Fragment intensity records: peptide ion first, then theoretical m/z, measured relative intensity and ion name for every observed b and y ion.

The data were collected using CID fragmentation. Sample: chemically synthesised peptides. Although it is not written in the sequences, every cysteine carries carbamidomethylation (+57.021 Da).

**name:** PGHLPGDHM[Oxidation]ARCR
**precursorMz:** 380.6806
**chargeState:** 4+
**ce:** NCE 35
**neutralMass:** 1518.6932
Mass           Intensity %    Ion
============================================
155.0815       2              b2
164.4218       1              y3+++
168.0784       1              y2++
175.1190       1              y1
188.1008       1              y4+++
203.1159       2              b4++
246.1290       1              y3++
271.1330       1              b8+++
280.1530       2              b6++
281.6476       1              y4++
282.7989       13             y6+++
292.1404       25             b3
320.1448       1              b9+++
321.1412       1              y7+++
335.1496       1              y2
337.6665       13             b7++
340.1484       1              y8+++
355.1653       3              y5++
372.4993       100            y9+++
405.2245       17             b4
406.1959       6              b8++
410.1940       5              y10+++
423.6947       18             y6++
449.2011       3              b12+++
455.8803       9              y11+++
474.8874       12             y12+++
481.2082       6              y7++
502.2773       1              b5
509.7189       17             y8++
515.2322       1              b10++
558.2453       42             y9++
559.2987       10             b6
562.2878       1              y4
593.2827       1              b11++
614.7874       3              y10++
674.3256       3              b7
683.3168       1              y11++

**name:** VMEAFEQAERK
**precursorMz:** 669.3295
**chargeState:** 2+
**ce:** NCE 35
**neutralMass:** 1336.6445
Mass           Intensity %    Ion
============================================
231.1162       19             b2
303.2139       38             y2
316.1797       1              y5++
360.1588       17             b3
380.7010       1              y6++
431.1959       15             b4
432.2565       17             y3
454.2352       9              y7++
489.7538       48             y8++
503.2936       44             y4
554.2751       100            y9++
578.2643       8              b5
596.2768       5              b10++
619.7953       94             y10++
631.3522       64             y5
707.3069       9              b6
760.3948       85             y6
835.3655       7              b7
906.4026       8              b8
907.4632       98             y7
978.5003       68             y8
1035.4452      16             b9
1107.5430      75             y9
1191.5463      22             b10
1238.5834      4              y10

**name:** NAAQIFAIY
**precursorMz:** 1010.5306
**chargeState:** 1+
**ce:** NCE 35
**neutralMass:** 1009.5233
Mass           Intensity %    Ion
============================================
385.1830       1              b4
498.2671       6              b5
513.2708       1              y4
626.3548       1              y5
645.3355       8              b6
716.3726       29             b7
754.4134       2              y6
825.4505       1              y7
829.4567       100            b8

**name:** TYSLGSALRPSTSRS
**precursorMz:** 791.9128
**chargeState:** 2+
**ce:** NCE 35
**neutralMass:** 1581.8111
Mass           Intensity %    Ion
============================================
262.1510       1              y2
265.1183       7              b2
349.1830       3              y3
352.1503       9              b3
450.2307       9              y4
452.2540       3              y8++
465.2344       2              b4
475.2587       2              b9++
487.7725       6              y9++
522.2559       6              b5
531.2885       9              y10++
537.2627       4              y5
559.7993       8              y11++
567.3011       2              b11++
609.2878       1              b6
616.3413       24             y12++
634.3155       100            y6
659.8573       18             y13++
661.3409       2              b13++
680.3250       5              b7
739.3915       76             b14++
741.3890       15             y14++
793.4091       1              b8
903.5007       2              y8
949.5101       67             b9
974.5378       2              y9
1046.5629      2              b10
1061.5698      2              y10
1118.5913      3              y11
1133.5950      5              b11
1231.6753      1              y12
1234.6426      4              b12
1318.7074      1              y13
1321.6747      6              b13

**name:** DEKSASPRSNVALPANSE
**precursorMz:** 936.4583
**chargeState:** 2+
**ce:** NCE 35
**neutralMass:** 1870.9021
Mass           Intensity %    Ion
============================================
349.1354       1              y3
373.1718       1              b3
420.1725       1              y4
460.2038       1              b4
517.2253       53             y5
531.2409       1              b5
586.2888       1              b11++
618.2729       2              b6
621.8073       1              b12++
630.3093       9              y6
678.3493       2              b13++
701.3464       2              y7
715.3257       1              b7
726.8757       2              b14++
750.3761       1              y15++
762.3943       4              b15++
800.4149       1              y8
814.4235       9              y16++
819.4157       9              b16++
862.9318       10             b17++
871.4268       3              b8
878.9448       27             y17++
958.4589       1              b9
1001.4898      1              y10
1072.5018      2              b10
1157.5909      1              y11
1171.5702      9              b11
1242.6073      14             b12
1254.6437      12             y12
1341.6757      7              y13
1355.6914      100            b13
1412.7129      3              y14
1452.7441      1              b14
1499.7449      5              y15
1523.7812      1              b15
1627.8398      1              y16
1637.8242      1              b16
1724.8562      1              b17

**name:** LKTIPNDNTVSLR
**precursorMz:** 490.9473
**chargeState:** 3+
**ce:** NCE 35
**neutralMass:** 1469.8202
Mass           Intensity %    Ion
============================================
172.1206       1              b3++
175.1190       3              y1
188.1212       1              y3++
237.6554       5              y4++
242.1863       18             b2
277.1891       1              b5++
288.1792       7              y5++
288.2030       7              y2
334.2105       3              b6++
343.2340       12             b3
345.2007       6              y6++
375.2350       68             y3
391.7240       14             b7++
402.7141       2              y7++
448.7455       14             b8++
456.3181       79             b4
459.7356       7              y8++
474.3035       59             y4
499.2693       60             b9++
508.2620       100            y9++
548.8035       29             b10++
553.3708       3              b5
564.8040       3              y10++
575.3511       16             y5
592.3195       4              b11++
615.3279       11             y11++
648.8615       3              b12++
667.4138       5              b6
679.3754       5              y12++
689.3940       8              y6
782.4407       7              b7
804.4210       2              y7
896.4836       7              b8
918.4639       1              y8
997.5313       5              b9
1015.5167      1              y9
1096.5997      1              b10